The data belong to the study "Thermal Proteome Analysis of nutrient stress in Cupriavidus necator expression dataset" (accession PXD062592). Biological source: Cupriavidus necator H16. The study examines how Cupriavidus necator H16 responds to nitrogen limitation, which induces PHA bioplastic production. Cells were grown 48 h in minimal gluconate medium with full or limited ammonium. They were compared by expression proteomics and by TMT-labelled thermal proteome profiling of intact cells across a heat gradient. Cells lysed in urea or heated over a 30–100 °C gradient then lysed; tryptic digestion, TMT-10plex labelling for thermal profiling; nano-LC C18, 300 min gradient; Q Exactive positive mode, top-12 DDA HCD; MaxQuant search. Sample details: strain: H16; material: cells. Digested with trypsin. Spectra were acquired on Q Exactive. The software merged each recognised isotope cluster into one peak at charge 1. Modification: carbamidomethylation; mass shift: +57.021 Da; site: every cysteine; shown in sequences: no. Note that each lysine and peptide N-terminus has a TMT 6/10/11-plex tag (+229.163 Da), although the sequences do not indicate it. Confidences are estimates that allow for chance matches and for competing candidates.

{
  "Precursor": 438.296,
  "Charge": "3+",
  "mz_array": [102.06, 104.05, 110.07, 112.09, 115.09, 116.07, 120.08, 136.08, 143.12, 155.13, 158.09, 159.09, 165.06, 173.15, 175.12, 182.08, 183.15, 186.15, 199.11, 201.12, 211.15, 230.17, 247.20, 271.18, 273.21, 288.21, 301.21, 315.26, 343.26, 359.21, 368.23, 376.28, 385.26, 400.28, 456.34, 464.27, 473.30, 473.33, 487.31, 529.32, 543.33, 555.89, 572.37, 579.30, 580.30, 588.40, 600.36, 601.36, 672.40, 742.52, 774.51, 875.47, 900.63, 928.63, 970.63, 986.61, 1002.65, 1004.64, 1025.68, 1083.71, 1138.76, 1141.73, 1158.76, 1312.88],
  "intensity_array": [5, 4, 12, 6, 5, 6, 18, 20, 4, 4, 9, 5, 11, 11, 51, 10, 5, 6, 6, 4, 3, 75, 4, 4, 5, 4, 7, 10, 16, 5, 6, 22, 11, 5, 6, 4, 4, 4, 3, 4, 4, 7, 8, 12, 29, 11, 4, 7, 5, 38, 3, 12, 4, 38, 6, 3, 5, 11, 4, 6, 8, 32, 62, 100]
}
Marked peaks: 175.12 y1 +R, 288.21 y2 +L, 385.26 y3 +P, 742.52 y4 +K, 970.63 y6 +ID, 343.26 b1 +L, 456.34 b2 +I, 928.63 b4 +DK, 1025.68 b5 +P, 1138.76 b6 +L, 158.09 y1-17, 271.18 y2-17, 368.23 y3-17, 315.26 a1, 900.63 a4, 1312.88 p, 112.09 imm(R-17), 230.17 intact tag
Peptide: LIDKPLR (prob. 99%)
Mods: only the fixed ones | Calculated monoisotopic mass: 1311.8644 Da | Intensity explained: 48% | Cleavages seen: 6 of 6 | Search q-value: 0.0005 | Source protein: Probable septum site-determining protein MinC (minC, Q0KFI3) | Organism: Cupriavidus necator | Precursor neutral mass: 1311.866 Da | Order not fixed by the main ion series: none